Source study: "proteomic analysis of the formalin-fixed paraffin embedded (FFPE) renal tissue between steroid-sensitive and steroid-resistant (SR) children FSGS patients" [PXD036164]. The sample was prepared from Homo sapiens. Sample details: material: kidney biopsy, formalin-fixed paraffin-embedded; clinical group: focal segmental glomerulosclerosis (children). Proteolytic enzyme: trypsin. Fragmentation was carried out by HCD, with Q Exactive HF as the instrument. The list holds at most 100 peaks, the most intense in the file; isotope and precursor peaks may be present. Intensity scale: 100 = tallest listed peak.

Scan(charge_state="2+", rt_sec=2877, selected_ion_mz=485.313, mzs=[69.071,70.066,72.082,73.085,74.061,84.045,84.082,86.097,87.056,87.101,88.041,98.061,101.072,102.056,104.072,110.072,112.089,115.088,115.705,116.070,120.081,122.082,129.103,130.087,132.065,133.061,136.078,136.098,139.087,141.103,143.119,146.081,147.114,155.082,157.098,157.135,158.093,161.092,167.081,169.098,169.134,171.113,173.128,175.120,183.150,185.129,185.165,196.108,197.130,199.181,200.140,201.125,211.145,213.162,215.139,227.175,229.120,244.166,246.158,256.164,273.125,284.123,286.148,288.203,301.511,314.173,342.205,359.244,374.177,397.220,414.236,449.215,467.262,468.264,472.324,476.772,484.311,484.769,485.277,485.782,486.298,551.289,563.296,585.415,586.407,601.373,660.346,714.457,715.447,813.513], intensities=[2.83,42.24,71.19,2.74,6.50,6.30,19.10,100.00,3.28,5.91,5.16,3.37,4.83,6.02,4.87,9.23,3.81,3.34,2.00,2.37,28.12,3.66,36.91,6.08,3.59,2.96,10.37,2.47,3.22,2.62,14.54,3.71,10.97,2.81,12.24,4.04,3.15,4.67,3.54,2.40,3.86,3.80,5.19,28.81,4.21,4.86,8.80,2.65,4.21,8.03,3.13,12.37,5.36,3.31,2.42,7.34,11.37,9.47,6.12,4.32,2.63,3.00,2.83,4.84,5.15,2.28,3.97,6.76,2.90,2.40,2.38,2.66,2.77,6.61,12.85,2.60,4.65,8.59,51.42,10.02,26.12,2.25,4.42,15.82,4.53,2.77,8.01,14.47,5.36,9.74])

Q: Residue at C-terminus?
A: It is arginine (R).

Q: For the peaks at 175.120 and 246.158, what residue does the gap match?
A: gap=71.038; residue=alanine (A); residue mass=71.037

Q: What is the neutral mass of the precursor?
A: 968.611 Da, the result of (m/z minus 1.00728) times 2.

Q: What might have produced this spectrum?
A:
- GVVELLLAR [0.99]

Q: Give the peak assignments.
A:
  72.082 imm V
  73.085 imm V isotope
  84.045 imm E-H2O
  86.097 imm L/I
  87.101 imm L/I isotope
  102.056 imm E
  112.089 imm R-NH3
  129.103 a2
  139.087 b2-H2O
  157.098 b2
  157.135 int LA-CO
  158.093 y1-NH3
  175.120 y1
  185.129 int LA
  199.181 int LL-CO
  201.125 int VE-CO
  227.175 int LL
  229.120 int VE
  246.158 y2
  256.164 b3
  342.205 int VEL
  359.244 y3
  472.324 y4
  585.415 y5
  714.457 y6
  813.513 y7

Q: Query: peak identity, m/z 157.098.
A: The signal at m/z 157.098 corresponds to b2, namely the first 2 residues (GV), charge 1+.

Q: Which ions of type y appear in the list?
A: y1, y2, y3, y4, y5, y6 and y7.

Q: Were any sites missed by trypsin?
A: Missed sites: 0.